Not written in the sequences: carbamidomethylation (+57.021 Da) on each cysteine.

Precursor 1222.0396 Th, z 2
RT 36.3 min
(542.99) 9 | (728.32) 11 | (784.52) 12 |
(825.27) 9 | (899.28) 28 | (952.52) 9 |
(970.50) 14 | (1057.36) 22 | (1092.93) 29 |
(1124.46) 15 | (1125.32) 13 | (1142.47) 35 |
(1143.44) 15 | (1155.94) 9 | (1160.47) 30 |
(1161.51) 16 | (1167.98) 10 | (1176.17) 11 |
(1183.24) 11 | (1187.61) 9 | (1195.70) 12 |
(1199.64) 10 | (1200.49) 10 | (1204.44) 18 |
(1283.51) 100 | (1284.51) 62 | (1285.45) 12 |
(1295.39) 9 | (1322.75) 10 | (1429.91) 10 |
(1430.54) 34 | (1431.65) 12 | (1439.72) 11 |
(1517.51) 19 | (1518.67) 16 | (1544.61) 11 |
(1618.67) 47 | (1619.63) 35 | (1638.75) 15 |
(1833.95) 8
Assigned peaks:
y11	1283.51
y11 isotope	1284.51
y14	1618.67
y14 isotope	1619.63
b10-H2O	1142.47
y12	1430.54
b10	1160.47
y7	899.28
y9	1057.36
y13	1517.51
b10 isotope	1161.51
y13 isotope	1518.67
y8	970.50
y12 isotope	1431.65
b14	1544.61
b7	825.27
Shortlist:
1. DQYGFTITSFPESAN[Deamidated]MYEDVK [probable]
PTMs: deamidation on N15
Molecular formula: C109H155N23O39S
Mass error: +3.0 ppm
Bonds covered: 7 of 20
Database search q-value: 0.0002
Source protein: Glutamine ABC transporter substrate-binding protein (B2M23_07330, A0AAC9QTI4)
Location: 163-183
Taxon: Eubacterium limosum
Observed mass: 2442.065 Da
Order not fixed by the main ion series: D1-I7, P11-E12, N15-K21

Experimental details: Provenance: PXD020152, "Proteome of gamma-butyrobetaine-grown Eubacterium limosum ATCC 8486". Species: Eubacterium limosum. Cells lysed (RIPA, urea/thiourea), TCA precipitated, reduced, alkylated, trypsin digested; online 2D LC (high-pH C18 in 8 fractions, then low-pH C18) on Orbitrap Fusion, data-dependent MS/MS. Experimental condition: strain: ATCC 8486; genome: CP019962.1; material: cells; treatment: gamma-butyrobetaine as growth substrate; dose: 50 mM; medium: defined anaerobic low salt medium. Proteolysis was carried out with trypsin. Mass spectrometer used: Orbitrap Fusion. Fragment m/z values are accurate only to about 0.5.